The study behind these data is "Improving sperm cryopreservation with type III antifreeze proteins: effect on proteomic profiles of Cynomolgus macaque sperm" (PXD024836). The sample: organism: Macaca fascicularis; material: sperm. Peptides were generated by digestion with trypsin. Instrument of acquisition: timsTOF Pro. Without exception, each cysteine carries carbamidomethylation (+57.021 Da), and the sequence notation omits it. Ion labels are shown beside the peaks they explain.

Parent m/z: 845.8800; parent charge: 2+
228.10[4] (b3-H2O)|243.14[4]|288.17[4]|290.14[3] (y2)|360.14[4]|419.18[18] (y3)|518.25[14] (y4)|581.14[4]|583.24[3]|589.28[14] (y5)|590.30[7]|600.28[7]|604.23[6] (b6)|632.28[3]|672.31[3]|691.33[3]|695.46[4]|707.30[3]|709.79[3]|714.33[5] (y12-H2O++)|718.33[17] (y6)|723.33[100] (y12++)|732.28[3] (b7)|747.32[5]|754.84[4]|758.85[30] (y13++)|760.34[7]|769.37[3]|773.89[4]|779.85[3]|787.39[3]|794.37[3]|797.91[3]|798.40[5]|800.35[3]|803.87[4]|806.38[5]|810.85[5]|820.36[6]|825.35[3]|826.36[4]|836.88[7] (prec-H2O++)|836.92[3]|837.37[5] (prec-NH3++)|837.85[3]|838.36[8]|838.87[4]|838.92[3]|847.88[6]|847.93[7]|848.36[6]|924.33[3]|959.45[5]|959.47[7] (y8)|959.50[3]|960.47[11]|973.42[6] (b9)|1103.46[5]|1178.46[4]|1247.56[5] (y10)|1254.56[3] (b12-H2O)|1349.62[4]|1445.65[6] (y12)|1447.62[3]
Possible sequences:
  SSAPTCQLQEAVEDR, 0.99
Formula: C67H111N21O28S; Calculated mass: 1689.7628 Da; Precursor mass error: -10.3 ppm; Explained intensity: 56%; Measured neutral mass: 1689.745 Da; Specificity: one end was not made by the enzyme; Residues the ladder does not order: P4-T5, L8-Q9, D14-R15